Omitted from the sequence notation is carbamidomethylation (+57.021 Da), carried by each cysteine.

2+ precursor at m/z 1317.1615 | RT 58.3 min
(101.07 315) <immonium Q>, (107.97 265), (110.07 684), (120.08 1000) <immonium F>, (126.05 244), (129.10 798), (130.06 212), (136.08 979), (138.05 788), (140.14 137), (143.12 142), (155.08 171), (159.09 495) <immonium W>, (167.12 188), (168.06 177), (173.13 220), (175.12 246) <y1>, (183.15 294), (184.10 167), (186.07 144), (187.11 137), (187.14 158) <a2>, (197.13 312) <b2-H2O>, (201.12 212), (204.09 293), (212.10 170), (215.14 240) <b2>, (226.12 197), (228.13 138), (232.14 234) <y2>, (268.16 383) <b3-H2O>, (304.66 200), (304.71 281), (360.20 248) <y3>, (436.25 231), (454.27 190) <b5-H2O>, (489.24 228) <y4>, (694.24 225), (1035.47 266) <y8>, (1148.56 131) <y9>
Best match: LTAVSVGVQGSGWGWLGFNK[+100.0160]EQGR (90%)
Mods: succinylation on K20
Monoisotopic mass: 2632.3034 Da
Error: +1.9 ppm
Share of listed intensity explained: 37%
Backbone bonds with an ion: 7 of 23
Protein: Superoxide dismutase [Mn], mitochondrial (Sod2, P09671)
Residues: 135-158
Taxon: Mus musculus
Order taken from the database: L1-T2, A3-W15, G17-K20

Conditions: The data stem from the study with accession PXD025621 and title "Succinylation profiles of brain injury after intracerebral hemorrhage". Sample source (organism): Mus musculus. The sample: strain: C57BL/6; material: brain tissue; treatment: sham (saline injection); time: 3 days after surgery; extract: succinyllysine-enriched peptides. Proteins were subjected to digestion with trypsin. Run on Q Exactive HF, fragmented with HCD.